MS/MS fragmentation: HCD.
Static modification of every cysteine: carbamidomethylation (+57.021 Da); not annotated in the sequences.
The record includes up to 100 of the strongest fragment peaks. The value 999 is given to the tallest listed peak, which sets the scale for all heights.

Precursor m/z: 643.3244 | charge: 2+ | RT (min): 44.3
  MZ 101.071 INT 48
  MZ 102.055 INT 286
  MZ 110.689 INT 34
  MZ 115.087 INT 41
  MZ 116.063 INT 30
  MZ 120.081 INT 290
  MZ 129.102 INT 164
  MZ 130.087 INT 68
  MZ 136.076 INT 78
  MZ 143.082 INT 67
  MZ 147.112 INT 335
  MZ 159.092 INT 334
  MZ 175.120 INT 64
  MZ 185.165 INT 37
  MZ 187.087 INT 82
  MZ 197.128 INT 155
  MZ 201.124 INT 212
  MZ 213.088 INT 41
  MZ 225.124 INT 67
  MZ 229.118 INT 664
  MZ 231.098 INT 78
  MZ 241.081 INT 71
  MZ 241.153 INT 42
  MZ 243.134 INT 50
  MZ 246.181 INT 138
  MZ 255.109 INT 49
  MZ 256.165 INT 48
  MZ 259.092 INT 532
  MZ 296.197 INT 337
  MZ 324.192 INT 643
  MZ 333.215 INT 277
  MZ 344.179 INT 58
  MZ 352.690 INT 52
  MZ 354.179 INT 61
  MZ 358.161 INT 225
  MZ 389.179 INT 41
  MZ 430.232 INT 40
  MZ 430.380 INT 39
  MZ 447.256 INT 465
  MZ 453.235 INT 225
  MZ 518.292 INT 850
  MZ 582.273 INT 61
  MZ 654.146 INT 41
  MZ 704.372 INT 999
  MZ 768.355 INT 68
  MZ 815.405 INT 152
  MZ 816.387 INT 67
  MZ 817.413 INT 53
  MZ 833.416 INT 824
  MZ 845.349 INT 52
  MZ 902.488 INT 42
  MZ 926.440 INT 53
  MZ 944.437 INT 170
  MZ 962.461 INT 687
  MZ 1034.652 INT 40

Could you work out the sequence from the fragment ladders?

The neutral mass calculated from the precursor m/z 643.3244 and charge 2+ is 1284.634 Da.

The y series goes from the C-terminus, and its starting value is water plus a proton (19.018):
y1 147.112: +128.094 = K
y2 246.181: +99.069 = V
y3 333.215: +87.034 = S
y4 447.256: +114.041 = N
y5 518.292: +71.036 = A
y6 704.372: +186.080 = W
y7 833.416: +129.044 = E
y8 962.461: +129.045 = E
Whole peptide (MH+) minus the last y ion: 323.18 = a gap, left open

From a start of one proton (1.007), the b ions read from the N-terminal end:
b? 225.124: +224.117 = a gap, left open
b? 324.192: +99.068 = V
b? 453.235: +129.043 = E
b? 582.273: +129.038 = E
b? 768.355: +186.082 = W

Putting the steps together: (224.117 Da)VEEWANSVK. This is not a full sequence.

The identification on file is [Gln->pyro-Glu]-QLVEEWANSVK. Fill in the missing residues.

224.117: [Gln->pyro-Glu]-QL, 224.116 by calculation
Total: 1284.635 Da calculated, 1284.634 Da from the precursor.

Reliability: very high, 99%
Annotated peaks: 147.112 [y1], 246.181 [y2], 333.215 [y3], 447.256 [y4], 518.292 [y5], 704.372 [y6], 352.690 [y6²⁺], 833.416 [y7], 962.461 [y8], 225.124 [b2], 324.192 [b3], 453.235 [b4], 582.273 [b5], 768.355 [b6], 129.102 [y1-H2O], 130.087 [y1-NH3], 430.232 [y4-NH3], 344.179 [y6-NH3²⁺], 815.405 [y7-H2O], 816.387 [y7-NH3], 197.128 [a2], 296.197 [a3], 201.124 [int VE-CO], 229.118 [int VE], 231.098 [int EE-CO], 241.081 [int EE-H2O], 259.092 [int EE], 358.161 [int VEE], 101.071 [Imm-Q], 102.055 [Imm-E], 159.092 [Imm-W]